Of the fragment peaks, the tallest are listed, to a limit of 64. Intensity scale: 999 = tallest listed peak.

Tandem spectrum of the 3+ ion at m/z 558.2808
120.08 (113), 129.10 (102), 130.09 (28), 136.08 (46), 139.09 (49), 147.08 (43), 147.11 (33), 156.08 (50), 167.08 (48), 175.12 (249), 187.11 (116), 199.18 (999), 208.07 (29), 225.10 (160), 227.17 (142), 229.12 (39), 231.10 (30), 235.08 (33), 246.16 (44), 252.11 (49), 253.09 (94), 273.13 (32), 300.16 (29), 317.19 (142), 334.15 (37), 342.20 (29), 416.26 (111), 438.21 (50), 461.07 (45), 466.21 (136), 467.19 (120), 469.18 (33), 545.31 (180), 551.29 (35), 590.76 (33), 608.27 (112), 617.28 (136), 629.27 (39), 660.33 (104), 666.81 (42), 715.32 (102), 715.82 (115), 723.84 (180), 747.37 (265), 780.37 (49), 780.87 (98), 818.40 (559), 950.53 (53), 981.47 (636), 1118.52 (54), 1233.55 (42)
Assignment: LIDVNHYASDEVAAR - 99%
Molecular formula: C72H113N21O25
Bonds covered: 13 of 14
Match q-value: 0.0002
Order not shown by the fragments: V4-N5
Peaks accounted for:
* 136.08 = imm(Y)
* 175.12 = y1
* 199.18 = a2
* 227.17 = b2
* 229.12 = int ID
* 246.16 = y2
* 252.11 = int NH
* 317.19 = y3
* 342.20 = b3
* 416.26 = y4
* 466.21 = int DVNH
* 545.31 = y5
* 608.27 = y11-17(2+)
* 660.33 = y6
* 715.32 = y13-17(2+)
* 715.82 = y13-17(2+) iso1
* 723.84 = y13(2+)
* 747.37 = y7
* 780.37 = y14(2+)
* 818.40 = y8
* 981.47 = y9
* 1118.52 = y10

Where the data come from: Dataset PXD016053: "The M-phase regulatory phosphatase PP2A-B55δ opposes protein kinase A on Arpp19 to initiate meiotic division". The material is from Xenopus laevis. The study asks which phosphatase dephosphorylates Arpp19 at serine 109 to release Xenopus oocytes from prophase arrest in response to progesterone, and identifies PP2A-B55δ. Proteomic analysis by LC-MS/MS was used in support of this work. Cleaved with trypsin. MS used: Q Exactive Plus.